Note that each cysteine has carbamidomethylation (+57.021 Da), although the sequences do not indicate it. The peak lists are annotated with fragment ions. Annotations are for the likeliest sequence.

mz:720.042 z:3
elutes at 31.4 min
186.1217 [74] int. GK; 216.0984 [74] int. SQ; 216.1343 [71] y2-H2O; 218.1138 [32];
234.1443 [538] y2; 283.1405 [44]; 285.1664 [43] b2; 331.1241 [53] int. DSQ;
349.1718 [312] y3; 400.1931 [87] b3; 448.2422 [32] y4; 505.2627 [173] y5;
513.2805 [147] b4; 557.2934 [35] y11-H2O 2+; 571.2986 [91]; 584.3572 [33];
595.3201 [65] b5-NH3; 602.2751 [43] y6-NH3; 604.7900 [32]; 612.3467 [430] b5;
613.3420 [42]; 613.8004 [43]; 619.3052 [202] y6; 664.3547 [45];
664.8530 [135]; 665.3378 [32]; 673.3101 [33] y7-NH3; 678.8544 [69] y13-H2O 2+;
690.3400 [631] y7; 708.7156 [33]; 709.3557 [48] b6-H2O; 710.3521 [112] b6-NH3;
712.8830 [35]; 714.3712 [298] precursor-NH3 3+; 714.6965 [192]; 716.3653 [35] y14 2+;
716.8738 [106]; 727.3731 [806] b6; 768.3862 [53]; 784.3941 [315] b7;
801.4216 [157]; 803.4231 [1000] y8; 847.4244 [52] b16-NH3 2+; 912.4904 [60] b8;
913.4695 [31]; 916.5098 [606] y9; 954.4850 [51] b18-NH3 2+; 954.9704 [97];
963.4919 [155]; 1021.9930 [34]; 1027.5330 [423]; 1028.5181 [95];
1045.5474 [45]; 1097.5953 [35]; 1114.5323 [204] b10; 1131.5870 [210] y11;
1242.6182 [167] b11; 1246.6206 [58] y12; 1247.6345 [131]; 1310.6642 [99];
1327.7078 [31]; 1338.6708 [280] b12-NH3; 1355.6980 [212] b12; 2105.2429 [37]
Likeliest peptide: QRDIVDGKDSQILANGVDSK
Conf.: 0.99
Other possibilities: none found
Modifications: none
Chemical formula: C89H152N28O34
Calculated mass: 2157.1026 Da
Explained intensity: 77%
Cleavages seen: 17 of 19
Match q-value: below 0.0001
Organism: Sordaria macrospora
Neutral mass: 2157.104 Da

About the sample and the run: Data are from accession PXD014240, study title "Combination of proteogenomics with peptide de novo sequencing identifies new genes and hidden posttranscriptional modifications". The origin of the sample is Sordaria macrospora. The sample: strain: R19027 (wild type); genotype: wild type; genome: PRJNA391581; material: mycelium; time: 7 days; medium: BMM liquid medium; method: trypsin digestion, pH 8. Peptides were generated by digestion with trypsin.